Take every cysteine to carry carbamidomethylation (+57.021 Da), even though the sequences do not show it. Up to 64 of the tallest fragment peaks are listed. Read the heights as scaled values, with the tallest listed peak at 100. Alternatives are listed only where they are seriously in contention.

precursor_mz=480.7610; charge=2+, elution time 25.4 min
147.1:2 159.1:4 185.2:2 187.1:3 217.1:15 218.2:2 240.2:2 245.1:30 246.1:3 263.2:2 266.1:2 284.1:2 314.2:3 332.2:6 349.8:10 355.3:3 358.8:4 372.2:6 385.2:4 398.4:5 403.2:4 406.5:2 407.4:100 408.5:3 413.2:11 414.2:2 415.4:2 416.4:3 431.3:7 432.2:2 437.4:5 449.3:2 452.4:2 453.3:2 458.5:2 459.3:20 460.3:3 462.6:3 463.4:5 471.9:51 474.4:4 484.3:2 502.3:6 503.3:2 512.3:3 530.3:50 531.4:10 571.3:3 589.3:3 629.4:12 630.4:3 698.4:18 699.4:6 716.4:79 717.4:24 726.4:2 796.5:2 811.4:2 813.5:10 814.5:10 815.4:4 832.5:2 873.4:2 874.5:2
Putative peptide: FPSVASPQK
Certainty: secure
Other contenders: none in contention
Mods: none
Formula: C44H69N11O13
Theoretical neutral mass: 959.5076 Da
Matched intensity: 86%
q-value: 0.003
Peak identities:
| m/z | ion |
|---|---|
| 147.1 | y1 |
| 372.2 | y3 |
| 459.3 | y4 |
| 530.3 | y5 |
| 629.4 | y6 |
| 716.4 | y7 |
| 358.8 | y7++ |
| 813.5 | y8 |
| 407.4 | y8++ |
| 245.1 | b2 |
| 332.2 | b3 |
| 431.3 | b4 |
| 502.3 | b5 |
| 589.3 | b6 |
| 814.5 | b8 |
| 355.3 | y3-NH3 |
| 512.3 | y5-H2O |
| 698.4 | y7-H2O |
| 349.8 | y7-H2O++ |
| 314.2 | b3-H2O |
| 413.2 | b4-H2O |
| 571.3 | b6-H2O |
| 217.1 | a2 |
| 403.2 | a4 |
| 471.9 | precursor-H2O++ |
| 414.2 | b4-H2O M+1 |
| 432.2 | b4 M+1 |
| 460.3 | y4 M+1 |
| 503.3 | b5 M+1 |
| 531.4 | y5 M+1 |
| 630.4 | y6 M+1 |
| 717.4 | y7 M+1 |
| 815.4 | b8 M+1 |

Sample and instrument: Experimental condition: run type: standard; material: synthetic tryptic peptide pool. Peptides were fragmented with CID and the spectra were recorded on Orbitrap Fusion ETD. Fragment tolerance: 0.5 m/z. The peptides are synthetic standards.